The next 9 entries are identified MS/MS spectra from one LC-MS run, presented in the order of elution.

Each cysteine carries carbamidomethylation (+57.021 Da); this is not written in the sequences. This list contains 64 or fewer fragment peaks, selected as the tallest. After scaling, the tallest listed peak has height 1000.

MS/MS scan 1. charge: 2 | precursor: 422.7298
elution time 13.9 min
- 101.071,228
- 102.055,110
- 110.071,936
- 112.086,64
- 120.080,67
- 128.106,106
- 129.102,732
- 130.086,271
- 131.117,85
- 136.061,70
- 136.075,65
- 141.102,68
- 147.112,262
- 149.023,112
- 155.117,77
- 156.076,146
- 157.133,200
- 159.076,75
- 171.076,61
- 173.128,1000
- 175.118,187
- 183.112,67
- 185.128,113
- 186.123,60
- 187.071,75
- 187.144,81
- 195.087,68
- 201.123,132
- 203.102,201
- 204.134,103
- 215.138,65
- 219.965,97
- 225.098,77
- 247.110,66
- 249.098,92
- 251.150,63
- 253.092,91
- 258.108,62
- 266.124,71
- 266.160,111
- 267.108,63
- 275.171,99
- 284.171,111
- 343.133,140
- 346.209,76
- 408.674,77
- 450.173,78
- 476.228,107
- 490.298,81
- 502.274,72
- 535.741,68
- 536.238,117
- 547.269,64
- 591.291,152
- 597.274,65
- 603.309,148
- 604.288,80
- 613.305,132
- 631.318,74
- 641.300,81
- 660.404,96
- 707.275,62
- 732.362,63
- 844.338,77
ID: LQDAAAAGK
Match probability: 90%
Peak annotations: 101.071 -> immonium Q, 129.102 -> y1-H2O, 130.086 -> y1-NH3, 147.112 -> y1, 186.123 -> y2-H2O, 204.134 -> y2, 275.171 -> y3, 346.209 -> y4, 603.309 -> y7

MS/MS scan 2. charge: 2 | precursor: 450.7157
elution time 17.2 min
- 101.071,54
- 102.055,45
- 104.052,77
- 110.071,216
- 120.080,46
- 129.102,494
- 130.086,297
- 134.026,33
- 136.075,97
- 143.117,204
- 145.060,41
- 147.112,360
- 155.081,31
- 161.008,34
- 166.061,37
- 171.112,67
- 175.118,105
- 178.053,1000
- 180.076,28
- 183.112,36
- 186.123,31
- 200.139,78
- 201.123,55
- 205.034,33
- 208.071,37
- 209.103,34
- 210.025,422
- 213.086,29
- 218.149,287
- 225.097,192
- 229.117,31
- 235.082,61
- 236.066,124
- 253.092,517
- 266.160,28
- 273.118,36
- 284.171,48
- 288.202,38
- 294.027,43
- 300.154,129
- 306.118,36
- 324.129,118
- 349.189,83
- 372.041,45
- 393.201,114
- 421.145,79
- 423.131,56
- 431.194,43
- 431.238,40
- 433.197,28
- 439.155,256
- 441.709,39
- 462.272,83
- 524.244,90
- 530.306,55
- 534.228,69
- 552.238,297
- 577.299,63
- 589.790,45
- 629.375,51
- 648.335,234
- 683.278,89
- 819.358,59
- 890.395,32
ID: DHADLMAK
Match probability: 99%
Peak annotations: 104.052 -> immonium M, 110.071 -> immonium H, 129.102 -> y1-H2O, 130.086 -> y1-NH3, 147.112 -> y1, 200.139 -> y2-H2O, 201.123 -> y2-NH3, 209.103 -> internal-HA, 218.149 -> y2, 225.097 -> a2, 229.117 -> internal-DL, 235.082 -> b2-H2O, 253.092 -> b2, 300.154 -> internal-ADL, 306.118 -> b3-H2O, 324.129 -> b3, 349.189 -> y3, 393.201 -> y7 2+, 421.145 -> b4-H2O, 431.194 -> internal-ADLM, 439.155 -> b4, 441.709 -> p-H2O 2+, 462.272 -> y4, 524.244 -> a5, 534.228 -> b5-H2O, 552.238 -> b5, 577.299 -> y5, 648.335 -> y6, 683.278 -> b6

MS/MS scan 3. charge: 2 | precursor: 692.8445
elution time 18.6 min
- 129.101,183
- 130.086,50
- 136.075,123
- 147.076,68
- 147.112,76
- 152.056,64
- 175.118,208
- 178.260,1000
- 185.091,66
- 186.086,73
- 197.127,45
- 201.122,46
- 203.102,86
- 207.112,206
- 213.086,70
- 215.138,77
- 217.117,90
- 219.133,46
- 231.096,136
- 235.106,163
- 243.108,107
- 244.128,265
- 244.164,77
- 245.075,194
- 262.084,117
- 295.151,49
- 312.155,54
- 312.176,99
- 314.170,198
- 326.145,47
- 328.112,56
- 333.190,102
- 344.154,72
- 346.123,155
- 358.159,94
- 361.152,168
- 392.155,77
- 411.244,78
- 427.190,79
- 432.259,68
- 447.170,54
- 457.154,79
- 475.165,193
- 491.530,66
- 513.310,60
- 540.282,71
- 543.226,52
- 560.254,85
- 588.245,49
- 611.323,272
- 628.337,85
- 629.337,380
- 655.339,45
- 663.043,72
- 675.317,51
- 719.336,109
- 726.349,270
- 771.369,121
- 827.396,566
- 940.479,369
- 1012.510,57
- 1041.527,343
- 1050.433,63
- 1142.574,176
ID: GGQTTLTDAEVHR
Match probability: 99%
Peak annotations: 175.118 -> y1, 243.108 -> b3, 295.151 -> y2-NH3, 312.176 -> y2, 326.145 -> b4-H2O, 344.154 -> b4, 411.244 -> y3, 427.190 -> b5-H2O, 540.282 -> y4, 611.323 -> y5, 726.349 -> y6, 827.396 -> y7, 940.479 -> y8, 1041.527 -> y9, 1142.574 -> y10

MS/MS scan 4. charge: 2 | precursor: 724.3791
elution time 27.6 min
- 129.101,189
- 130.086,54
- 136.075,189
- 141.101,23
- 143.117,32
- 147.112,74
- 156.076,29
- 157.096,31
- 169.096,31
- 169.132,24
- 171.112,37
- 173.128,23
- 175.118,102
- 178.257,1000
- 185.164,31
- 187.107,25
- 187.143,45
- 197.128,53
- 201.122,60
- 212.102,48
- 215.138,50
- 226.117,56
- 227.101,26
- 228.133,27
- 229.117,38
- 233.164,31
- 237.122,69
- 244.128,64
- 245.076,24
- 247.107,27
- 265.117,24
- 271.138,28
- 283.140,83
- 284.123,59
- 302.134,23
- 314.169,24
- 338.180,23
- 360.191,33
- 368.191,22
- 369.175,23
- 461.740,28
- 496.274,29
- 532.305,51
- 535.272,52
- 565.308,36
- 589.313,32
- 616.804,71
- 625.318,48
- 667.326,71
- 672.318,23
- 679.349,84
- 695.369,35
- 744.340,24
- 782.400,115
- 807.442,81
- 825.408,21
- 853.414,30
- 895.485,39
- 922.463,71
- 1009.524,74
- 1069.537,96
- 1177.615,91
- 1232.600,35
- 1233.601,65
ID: GVNPANISYGNTIK
Match probability: 99%
Peak annotations: 129.101 -> a2, 130.086 -> y1-NH3, 136.075 -> immonium Y, 147.112 -> y1, 157.096 -> b2, 271.138 -> b3, 283.140 -> internal-NPA, 368.191 -> b4, 532.305 -> y5, 589.313 -> y11 2+, 695.369 -> y6, 782.400 -> y7, 895.485 -> y8, 1009.524 -> y9, 1177.615 -> y11

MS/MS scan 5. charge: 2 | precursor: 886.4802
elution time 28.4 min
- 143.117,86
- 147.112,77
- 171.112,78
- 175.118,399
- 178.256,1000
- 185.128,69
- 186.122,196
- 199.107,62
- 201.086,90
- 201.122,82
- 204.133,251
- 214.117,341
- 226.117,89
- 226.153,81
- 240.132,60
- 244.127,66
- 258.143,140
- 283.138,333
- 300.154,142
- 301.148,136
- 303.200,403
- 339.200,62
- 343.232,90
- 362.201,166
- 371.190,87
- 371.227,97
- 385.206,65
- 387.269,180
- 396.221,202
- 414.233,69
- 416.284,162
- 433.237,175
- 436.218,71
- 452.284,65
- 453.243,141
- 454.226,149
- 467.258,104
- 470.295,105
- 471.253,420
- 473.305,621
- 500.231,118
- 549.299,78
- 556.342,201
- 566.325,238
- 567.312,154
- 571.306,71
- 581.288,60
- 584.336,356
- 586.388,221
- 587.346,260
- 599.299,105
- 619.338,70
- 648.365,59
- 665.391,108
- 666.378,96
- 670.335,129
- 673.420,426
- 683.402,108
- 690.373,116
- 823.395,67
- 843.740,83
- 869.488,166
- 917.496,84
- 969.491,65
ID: KLAEENGINIASVAGTGK
Match probability: 90%
Peak annotations: 147.112 -> y1, 186.122 -> y2-H2O, 204.133 -> y2, 362.201 -> y4, 433.237 -> y5, 571.306 -> b5, 619.338 -> y7, 690.373 -> y8, 917.496 -> y10, 969.491 -> b9

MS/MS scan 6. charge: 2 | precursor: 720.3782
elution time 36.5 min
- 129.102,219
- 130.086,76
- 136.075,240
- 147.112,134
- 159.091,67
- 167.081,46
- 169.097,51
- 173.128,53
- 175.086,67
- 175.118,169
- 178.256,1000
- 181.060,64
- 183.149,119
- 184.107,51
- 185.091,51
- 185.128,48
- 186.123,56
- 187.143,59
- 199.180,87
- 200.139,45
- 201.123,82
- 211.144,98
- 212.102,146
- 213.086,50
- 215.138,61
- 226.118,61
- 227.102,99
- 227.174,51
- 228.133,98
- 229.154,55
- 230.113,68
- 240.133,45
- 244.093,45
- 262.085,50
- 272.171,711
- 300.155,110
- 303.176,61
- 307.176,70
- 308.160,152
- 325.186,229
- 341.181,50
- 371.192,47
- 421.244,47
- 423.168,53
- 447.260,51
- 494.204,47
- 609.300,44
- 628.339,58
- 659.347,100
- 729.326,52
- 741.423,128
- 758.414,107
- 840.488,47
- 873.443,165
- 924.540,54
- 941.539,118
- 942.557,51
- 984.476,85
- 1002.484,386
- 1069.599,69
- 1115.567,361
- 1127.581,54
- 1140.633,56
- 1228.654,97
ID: NPLLEDVNLEGAR
Match probability: 99%
Peak annotations: 175.118 -> y1, 184.107 -> a2, 212.102 -> b2, 300.155 -> internal-LEG, 303.176 -> y3, 307.176 -> b3-H2O, 308.160 -> b3-NH3, 325.186 -> b3, 371.192 -> internal-LEGA, 421.244 -> b4-NH3, 659.347 -> y6, 758.414 -> y7, 873.443 -> y8, 984.476 -> y9-H2O, 1002.484 -> y9, 1115.567 -> y10, 1228.654 -> y11

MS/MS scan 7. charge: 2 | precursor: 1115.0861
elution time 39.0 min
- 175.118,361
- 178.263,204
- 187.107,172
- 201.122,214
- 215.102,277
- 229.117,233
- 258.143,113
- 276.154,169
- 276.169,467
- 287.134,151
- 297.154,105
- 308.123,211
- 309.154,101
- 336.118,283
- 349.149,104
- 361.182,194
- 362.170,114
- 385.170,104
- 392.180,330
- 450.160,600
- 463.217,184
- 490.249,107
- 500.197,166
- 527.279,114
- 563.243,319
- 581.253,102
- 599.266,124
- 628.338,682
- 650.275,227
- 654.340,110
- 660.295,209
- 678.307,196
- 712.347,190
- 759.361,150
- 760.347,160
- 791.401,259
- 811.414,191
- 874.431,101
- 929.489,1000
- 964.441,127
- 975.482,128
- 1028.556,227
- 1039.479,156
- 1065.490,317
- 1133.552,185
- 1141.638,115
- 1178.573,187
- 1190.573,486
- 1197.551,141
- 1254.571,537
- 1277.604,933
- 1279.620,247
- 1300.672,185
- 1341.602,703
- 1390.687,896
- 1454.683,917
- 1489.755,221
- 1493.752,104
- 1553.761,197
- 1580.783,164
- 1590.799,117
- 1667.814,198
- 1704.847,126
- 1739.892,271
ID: DVFKPGTEDVIVPAGTLVDEK
Match probability: 90%
Peak annotations: 187.107 -> a2, 215.102 -> b2, 258.143 -> y2-H2O, 276.154 -> y2, 362.170 -> b3, 490.249 -> y4, 874.431 -> b8, 929.489 -> y9, 1028.556 -> y10, 1141.638 -> y11, 1300.672 -> b12
Likely also present: DLYANTVLSGGTTM[+15.9949]YPGIADR (2+, m/z 1116.04): 175.118 -> y1, 229.117 -> b2, 361.182 -> y3, 392.180 -> b3, 463.217 -> b4, 628.338 -> y6, 678.307 -> b6, 791.401 -> y7, 1039.479 -> y9, 1197.551 -> y11, 1254.571 -> y12, 1341.602 -> y13, 1454.683 -> y14, 1553.761 -> y15

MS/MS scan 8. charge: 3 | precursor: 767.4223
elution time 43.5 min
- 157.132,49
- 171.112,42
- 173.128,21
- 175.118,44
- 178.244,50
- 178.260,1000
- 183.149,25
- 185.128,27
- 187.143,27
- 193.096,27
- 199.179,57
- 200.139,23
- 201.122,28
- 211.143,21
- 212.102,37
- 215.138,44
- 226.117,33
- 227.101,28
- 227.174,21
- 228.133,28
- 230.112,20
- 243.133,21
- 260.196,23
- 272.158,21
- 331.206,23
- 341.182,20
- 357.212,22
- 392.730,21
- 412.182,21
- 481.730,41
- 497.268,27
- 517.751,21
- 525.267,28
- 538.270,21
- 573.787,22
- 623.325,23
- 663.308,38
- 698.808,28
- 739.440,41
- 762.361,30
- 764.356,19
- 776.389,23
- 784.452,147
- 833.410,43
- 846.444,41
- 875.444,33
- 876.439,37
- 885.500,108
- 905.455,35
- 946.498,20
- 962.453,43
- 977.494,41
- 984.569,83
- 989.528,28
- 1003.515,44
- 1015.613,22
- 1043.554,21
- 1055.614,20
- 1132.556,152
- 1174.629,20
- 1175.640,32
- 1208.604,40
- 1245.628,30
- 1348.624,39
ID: AVPDHLAELGELAVTPEANIIK
Match probability: 99%
Peak annotations: 171.112 -> b2, 187.143 -> y3 2+, 260.196 -> y2, 272.158 -> internal-AVT, 392.730 -> y7 2+, 412.182 -> internal-PEAN, 525.267 -> internal-PEANI, 623.325 -> b12 2+, 663.308 -> internal-PDHLAE, 784.452 -> y7, 833.410 -> b8, 885.500 -> y8, 946.498 -> b9, 984.569 -> y9, 1003.515 -> b10, 1132.556 -> b11

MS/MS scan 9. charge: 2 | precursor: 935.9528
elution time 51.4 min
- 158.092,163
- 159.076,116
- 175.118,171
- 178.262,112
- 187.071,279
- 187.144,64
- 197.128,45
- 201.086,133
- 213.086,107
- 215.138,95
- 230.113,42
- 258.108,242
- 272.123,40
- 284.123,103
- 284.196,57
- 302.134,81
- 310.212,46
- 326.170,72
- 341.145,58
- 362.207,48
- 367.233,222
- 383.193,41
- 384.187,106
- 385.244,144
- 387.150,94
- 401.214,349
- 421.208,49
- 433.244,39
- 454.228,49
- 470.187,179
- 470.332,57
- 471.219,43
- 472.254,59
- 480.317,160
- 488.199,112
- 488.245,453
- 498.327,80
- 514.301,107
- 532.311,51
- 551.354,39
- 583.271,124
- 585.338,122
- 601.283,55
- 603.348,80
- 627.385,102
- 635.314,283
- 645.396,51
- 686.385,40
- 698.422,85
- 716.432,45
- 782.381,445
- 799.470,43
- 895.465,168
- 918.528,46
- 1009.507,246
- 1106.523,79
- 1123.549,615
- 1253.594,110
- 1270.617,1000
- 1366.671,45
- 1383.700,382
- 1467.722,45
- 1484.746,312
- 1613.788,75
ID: DAAETLFNNLFFSPER
Match probability: 99%
Peak annotations: 158.092 -> y1-NH3, 159.076 -> a2, 175.118 -> y1, 187.071 -> b2, 187.144 -> internal-TL-CO, 197.128 -> internal-TL-H2O, 201.086 -> internal-AE, 215.138 -> internal-TL, 230.113 -> a3, 258.108 -> b3, 272.123 -> internal-AAE, 284.123 -> internal-AET-H2O, 302.134 -> internal-AET, 362.207 -> internal-TLF, 384.187 -> y3-NH3, 387.150 -> b4, 401.214 -> y3, 470.187 -> b5-H2O, 471.219 -> y4-NH3, 488.199 -> b5, 488.245 -> y4, 583.271 -> b6-H2O, 601.283 -> b6, 635.314 -> y5, 782.381 -> y6, 895.465 -> y7, 1009.507 -> y8, 1106.523 -> y9-NH3, 1123.549 -> y9, 1253.594 -> y10-NH3, 1270.617 -> y10, 1366.671 -> y11-NH3, 1383.700 -> y11, 1467.722 -> y12-NH3, 1484.746 -> y12, 1613.788 -> y13

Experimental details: Digestion protease: trypsin. Data were collected with HCD fragmentation on Orbitrap Fusion Lumos.